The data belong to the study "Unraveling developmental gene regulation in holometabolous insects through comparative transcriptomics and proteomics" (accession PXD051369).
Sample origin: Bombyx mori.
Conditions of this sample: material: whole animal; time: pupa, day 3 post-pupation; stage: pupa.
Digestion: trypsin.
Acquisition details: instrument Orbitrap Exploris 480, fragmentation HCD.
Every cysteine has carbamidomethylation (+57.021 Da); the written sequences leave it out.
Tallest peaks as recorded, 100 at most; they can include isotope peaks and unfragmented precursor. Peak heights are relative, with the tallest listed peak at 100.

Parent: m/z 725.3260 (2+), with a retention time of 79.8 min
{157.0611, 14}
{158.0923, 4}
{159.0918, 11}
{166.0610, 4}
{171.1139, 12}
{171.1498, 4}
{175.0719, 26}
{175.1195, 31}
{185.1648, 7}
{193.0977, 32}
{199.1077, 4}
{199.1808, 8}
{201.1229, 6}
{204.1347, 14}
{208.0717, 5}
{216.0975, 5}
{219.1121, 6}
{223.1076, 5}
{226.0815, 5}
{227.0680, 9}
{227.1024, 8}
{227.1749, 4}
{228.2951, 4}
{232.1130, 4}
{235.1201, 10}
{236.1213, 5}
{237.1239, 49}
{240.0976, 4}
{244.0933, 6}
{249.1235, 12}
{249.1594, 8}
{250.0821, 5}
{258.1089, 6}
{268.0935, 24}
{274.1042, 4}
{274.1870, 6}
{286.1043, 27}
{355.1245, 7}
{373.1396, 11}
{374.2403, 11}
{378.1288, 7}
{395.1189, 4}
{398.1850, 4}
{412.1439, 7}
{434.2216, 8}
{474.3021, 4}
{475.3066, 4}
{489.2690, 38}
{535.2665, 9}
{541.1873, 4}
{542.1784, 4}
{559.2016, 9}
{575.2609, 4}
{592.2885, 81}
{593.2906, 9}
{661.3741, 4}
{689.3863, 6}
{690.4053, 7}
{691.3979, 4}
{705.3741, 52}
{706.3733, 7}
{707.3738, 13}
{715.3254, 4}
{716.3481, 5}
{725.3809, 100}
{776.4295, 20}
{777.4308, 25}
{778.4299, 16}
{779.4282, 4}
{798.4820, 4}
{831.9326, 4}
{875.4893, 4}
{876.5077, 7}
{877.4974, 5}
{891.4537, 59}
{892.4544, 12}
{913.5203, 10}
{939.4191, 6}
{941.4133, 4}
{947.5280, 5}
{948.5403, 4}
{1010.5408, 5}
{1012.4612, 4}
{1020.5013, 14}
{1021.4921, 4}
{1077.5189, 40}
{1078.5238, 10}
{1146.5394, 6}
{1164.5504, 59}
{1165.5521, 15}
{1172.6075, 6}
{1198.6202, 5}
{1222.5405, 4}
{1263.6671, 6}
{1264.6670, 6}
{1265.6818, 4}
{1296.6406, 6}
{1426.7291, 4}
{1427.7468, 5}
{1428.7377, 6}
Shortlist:
#1 (ac)-DQSGEWLGTCVR	moderate
Neutral mass: 1448.637 Da
Assignments:
ion	m/z
y5+	592.2885
y10+	1164.5504
y7+	891.4537
y6+	705.3741
y9+	1077.5189
y1+	175.1195
b2+	286.1043
b2-H2O+	268.0935
y10+ 13C	1165.5521
y8+	1020.5013
y7+ 13C	892.4544
internal LG	171.1139
immonium W	159.0918
b3+	373.1396
y9+ 13C	1078.5238
y5+ 13C	593.2906
b5+	559.2016
y4+	535.2665
y3+	434.2216
b4-H2O+	412.1439
b3-H2O+	355.1245
y6+ 13C	706.3733
y2+	274.1870
a2+	258.1089
y10-H2O+	1146.5394
internal QS	216.0975
internal SGE	274.1042
y5-NH3+	575.2609
b5-H2O+	541.1873
b5-NH3+	542.1784
y1-NH3+	158.0923